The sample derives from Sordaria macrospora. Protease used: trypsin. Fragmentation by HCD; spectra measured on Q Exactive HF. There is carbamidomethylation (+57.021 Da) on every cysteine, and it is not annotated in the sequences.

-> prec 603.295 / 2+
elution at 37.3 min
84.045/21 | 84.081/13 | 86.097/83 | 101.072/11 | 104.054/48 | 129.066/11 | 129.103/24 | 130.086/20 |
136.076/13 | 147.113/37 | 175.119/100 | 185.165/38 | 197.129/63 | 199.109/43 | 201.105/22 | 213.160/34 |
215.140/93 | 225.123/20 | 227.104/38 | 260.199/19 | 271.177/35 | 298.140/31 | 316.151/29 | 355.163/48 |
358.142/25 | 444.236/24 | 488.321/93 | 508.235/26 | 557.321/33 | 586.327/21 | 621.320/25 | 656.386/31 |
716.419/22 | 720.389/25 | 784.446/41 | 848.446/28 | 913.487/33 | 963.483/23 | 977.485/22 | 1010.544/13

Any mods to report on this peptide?
Yes, modified as follows: oxidation on M8.

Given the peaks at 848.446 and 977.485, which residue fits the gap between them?
The residue matching the gap of 129.039 is glutamate (E), residue mass 129.043.

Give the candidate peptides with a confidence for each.
MPEQVLWM[+15.9949]R (0.99)

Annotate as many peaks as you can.
y1 (175.119), y3 (508.235), y4 (621.320), y5 (720.389), y6 (848.446), y7 (977.485), b3 (358.142), y3-CH4SO (444.236), y4-CH4SO (557.321), y5-CH4SO (656.386), y6-CH4SO (784.446), y7-CH4SO (913.487), y8-CH4SO (1010.544), a2 (201.105), internal-PEQ (355.163), immonium E-H2O (84.045), immonium L/I (86.097), immonium Q (101.072), immonium M (104.054)

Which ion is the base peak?
Ion: y1. m/z: 175.119. Corresponds to the last residue (R), charge 1+.

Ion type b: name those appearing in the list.
b3.